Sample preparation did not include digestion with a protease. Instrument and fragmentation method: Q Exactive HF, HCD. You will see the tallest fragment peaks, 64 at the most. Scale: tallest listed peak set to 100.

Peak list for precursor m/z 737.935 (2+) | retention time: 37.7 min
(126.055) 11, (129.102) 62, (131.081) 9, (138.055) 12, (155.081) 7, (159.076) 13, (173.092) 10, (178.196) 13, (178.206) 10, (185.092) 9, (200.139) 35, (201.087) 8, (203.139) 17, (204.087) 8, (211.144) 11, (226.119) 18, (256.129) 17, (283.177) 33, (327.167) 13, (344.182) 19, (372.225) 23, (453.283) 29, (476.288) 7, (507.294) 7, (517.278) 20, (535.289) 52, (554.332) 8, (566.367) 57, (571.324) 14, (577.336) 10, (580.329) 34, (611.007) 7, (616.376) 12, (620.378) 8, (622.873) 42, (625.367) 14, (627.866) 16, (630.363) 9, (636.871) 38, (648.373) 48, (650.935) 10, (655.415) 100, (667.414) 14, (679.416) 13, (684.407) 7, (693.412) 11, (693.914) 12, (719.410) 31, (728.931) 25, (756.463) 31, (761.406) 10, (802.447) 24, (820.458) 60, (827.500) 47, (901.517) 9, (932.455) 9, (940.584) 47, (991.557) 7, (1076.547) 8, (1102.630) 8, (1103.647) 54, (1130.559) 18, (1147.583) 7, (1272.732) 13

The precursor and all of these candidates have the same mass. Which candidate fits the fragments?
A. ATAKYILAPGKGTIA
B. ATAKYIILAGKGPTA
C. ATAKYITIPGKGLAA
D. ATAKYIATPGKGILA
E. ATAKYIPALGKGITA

Answer: D, ATAKYIATPGKGILA. Ion matches (b and y): 12 for A, 9 for B, 9 for C, 18 for D and 9 for E.

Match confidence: confident, 99%
Marked peaks:
155.081	b2-18
173.092	b2
200.139	int. AK
203.139	y2
226.119	b3-18
256.129	int. TPG
283.177	int. PGK
327.167	int. ATPG
372.225	b4
453.283	int. PGKGI
476.288	int. AKYI
507.294	a5
517.278	b5-18
535.289	b5
566.367	int. PGKGIL
571.324	b12-18^2
580.329	b12^2
616.376	y12^2
620.378	a6
627.866	b13-18^2
630.363	b6-18
636.871	b13^2
648.373	b6
655.415	y7
684.407	b14-18^2
693.412	b14^2
693.914	b14^2+i
719.410	b7
728.931	precursor-18^2
756.463	y8
802.447	b8-18
820.458	b8
827.500	y9
940.584	y10
1102.630	b11
1103.647	y11
1272.732	b13